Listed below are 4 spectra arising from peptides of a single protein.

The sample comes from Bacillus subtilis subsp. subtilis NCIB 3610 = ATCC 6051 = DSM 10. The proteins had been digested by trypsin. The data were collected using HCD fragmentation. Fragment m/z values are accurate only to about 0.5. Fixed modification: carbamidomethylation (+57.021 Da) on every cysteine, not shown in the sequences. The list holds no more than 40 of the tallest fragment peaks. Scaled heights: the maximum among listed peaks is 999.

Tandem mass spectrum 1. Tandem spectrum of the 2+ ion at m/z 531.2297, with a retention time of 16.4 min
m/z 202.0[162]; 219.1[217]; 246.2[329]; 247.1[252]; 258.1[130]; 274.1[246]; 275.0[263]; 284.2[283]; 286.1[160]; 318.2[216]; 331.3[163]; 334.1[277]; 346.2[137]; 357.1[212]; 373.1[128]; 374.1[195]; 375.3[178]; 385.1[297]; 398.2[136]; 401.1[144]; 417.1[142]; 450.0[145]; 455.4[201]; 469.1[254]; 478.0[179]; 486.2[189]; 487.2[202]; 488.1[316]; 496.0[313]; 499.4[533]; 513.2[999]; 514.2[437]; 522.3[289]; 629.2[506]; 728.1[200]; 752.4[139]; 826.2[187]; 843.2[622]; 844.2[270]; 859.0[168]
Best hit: AM(+15.99)DVCANHK
Est. probability: 99%
Peaks accounted for:
| m/z | ion |
|---|---|
| 284.2 | y2 |
| 398.2 | y3 |
| 469.1 | y4 |
| 629.2 | y5 |
| 728.1 | y6 |
| 843.2 | y7 |
| 496.0 | y8++ |
| 219.1 | b2 |
| 334.1 | b3 |
| 522.3 | precursor-H2O++ |
| 844.2 | y7 isotope |

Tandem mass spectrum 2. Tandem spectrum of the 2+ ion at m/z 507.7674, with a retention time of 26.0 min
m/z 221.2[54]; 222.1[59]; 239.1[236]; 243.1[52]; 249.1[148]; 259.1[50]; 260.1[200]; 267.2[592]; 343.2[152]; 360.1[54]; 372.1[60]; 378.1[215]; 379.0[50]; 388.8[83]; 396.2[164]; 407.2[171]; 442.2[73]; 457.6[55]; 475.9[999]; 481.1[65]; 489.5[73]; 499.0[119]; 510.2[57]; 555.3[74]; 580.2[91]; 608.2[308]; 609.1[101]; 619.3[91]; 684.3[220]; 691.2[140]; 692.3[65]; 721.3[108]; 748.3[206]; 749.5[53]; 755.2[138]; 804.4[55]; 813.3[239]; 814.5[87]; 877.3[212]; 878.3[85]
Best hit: HEELVM(+15.99)LK
Est. probability: 99%
Peaks accounted for:
| m/z | ion |
|---|---|
| 260.1 | y2 |
| 407.2 | y3 |
| 619.3 | y5 |
| 748.3 | y6 |
| 877.3 | y7 |
| 267.2 | b2 |
| 608.2 | b5 |
| 755.2 | b6 |
| 243.1 | y2-NH3 |
| 249.1 | b2-H2O |
| 239.1 | a2 |
| 481.1 | a4 |
| 580.2 | a5 |
| 378.1 | b3-H2O or b6++ |
| 609.1 | b5 isotope |
| 749.5 | y6 isotope |
| 878.3 | y7 isotope |

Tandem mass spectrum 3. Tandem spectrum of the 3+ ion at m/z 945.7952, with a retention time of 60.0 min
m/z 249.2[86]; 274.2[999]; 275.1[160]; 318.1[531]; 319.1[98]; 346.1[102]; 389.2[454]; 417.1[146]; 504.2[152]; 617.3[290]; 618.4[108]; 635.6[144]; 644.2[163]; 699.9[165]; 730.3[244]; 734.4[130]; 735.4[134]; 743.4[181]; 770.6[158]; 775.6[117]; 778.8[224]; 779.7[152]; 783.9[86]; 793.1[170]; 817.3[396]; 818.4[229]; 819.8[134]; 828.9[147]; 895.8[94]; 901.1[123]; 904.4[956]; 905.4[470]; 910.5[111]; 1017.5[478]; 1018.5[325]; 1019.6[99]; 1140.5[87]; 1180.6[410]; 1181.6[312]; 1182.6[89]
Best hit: AMDVCANHKIEESVAYLSSIIDDVR
Est. probability: 99%
Peaks accounted for:
| m/z | ion |
|---|---|
| 274.2 | y2 |
| 389.2 | y3 |
| 504.2 | y4 |
| 617.3 | y5 |
| 730.3 | y6 |
| 817.3 | y7 |
| 904.4 | y8 |
| 1017.5 | y9 |
| 1180.6 | y10 |
| 318.1 | b3 |
| 417.1 | b4 |
| 1140.5 | b10 |
| 635.6 | b11++ |
| 699.9 | b12++ |
| 743.4 | b13++ |
| 793.1 | b14++ |
| 828.9 | b15++ |
| 783.9 | y14++ or b14-H2O++ |
| 618.4 | y5 isotope |
| 818.4 | y7 isotope |
| 905.4 | y8 isotope |
| 1018.5 | y9 isotope |
| 1181.6 | y10 isotope |

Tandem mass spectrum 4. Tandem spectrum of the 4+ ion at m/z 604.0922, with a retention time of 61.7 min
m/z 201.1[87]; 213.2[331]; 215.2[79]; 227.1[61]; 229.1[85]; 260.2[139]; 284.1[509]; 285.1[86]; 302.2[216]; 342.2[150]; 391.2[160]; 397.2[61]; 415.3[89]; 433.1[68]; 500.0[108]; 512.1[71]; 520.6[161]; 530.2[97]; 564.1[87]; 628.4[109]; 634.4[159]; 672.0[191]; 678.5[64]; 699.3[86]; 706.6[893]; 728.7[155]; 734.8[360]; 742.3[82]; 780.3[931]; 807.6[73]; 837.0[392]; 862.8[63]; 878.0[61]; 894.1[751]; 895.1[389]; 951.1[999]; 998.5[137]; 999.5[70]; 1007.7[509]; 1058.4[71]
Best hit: VLSTLLDIFGVEKHEELVMLK
Est. probability: 99%
Peaks accounted for:
| m/z | ion |
|---|---|
| 260.2 | y2 |
| 391.2 | y3 |
| 302.2 | y5++ |
| 998.5 | y8 |
| 500.0 | y8++ |
| 564.1 | y9++ |
| 628.4 | y10++ |
| 706.6 | y12++ |
| 780.3 | y13++ |
| 520.6 | y13+++ |
| 894.1 | y15++ |
| 634.4 | y16+++ |
| 672.0 | y17+++ |
| 734.8 | y19+++ |
| 213.2 | b2 |
| 201.1 | b4++ |
| 742.3 | b7 |
| 530.2 | b10++ |
| 999.5 | y8 isotope |

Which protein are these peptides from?
Uncharacterized protein YfmG (yfmG, O34722).

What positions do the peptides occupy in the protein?
AMDVCANHK (109-117), AMDVCANHKIEESVAYLSSIIDDVR (109-133), VLSTLLDIFGVEKHEELVMLK (150-170), HEELVMLK (163-170).

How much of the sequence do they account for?
Out of 487 residues, 46; that is 9%.